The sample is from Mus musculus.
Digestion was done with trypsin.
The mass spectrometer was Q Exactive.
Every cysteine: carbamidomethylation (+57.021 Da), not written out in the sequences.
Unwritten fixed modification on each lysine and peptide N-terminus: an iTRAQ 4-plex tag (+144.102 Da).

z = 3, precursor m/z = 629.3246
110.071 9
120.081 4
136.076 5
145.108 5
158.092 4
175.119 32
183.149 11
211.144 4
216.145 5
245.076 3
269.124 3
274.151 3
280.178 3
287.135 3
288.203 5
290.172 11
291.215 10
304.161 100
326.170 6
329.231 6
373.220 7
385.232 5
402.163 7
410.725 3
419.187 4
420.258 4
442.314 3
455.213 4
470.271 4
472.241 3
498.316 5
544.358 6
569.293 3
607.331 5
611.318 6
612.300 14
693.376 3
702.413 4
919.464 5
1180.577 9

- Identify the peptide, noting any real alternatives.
  1) EVPHVGGFGCTLAELR (confident, 99%)

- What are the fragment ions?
    110.071 H immonium
  120.081 F immonium
  145.108 whole tag
  158.092 y1-NH3
  175.119 y1
  274.151 b1
  288.203 y2
  373.220 b2
  410.725 b7^2
  470.271 b3
  607.331 b4
  702.413 y6
  919.464 y8
  1180.577 y11

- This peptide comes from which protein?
  Calcium-transporting ATPase (Atp2b3, Q0VF55), residues 20 to 35.

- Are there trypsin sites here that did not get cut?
  No site was missed.